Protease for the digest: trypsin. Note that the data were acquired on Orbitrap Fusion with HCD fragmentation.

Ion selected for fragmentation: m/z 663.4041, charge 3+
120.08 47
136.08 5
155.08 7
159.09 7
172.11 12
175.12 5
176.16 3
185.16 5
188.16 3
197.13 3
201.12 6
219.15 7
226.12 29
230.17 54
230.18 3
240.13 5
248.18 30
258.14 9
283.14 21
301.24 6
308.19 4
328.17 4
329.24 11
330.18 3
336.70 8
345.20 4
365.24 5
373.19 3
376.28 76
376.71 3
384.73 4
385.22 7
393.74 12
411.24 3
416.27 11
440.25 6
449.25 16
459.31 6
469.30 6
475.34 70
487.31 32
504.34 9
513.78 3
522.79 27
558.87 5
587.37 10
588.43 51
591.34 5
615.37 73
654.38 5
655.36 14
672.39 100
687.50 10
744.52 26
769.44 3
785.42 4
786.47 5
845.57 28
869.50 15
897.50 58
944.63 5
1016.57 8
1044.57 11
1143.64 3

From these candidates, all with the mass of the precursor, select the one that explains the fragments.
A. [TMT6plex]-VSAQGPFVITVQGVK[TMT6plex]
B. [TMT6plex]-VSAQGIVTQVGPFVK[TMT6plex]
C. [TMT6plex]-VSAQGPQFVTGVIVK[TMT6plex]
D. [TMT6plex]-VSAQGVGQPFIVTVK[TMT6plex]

Candidate C.

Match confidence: near certain
Ion assignments: {"120.08": "immonium F", "155.08": "int GP", "201.12": "int VT", "226.12": "int PQ", "230.17": "tag ion", "240.13": "int VTG-H2O", "258.14": "int VTG", "283.14": "int QGP", "301.24": "a(1)", "329.24": "b(1)", "373.19": "int PQF", "376.28": "y(1)", "416.27": "b(2)", "459.31": "a(3)", "469.30": "b(3)-H2O", "475.34": "y(2)", "487.31": "b(3)", "587.37": "a(4)", "588.43": "y(3)", "615.37": "b(4)", "654.38": "b(5)-H2O", "655.36": "b(5)-NH3", "672.39": "b(5)", "687.50": "y(4)", "744.52": "y(5)", "769.44": "b(6)", "845.57": "y(6)", "869.50": "a(7)", "897.50": "b(7)", "944.63": "y(7)", "1016.57": "a(8)", "1044.57": "b(8)", "1143.64": "b(9)"}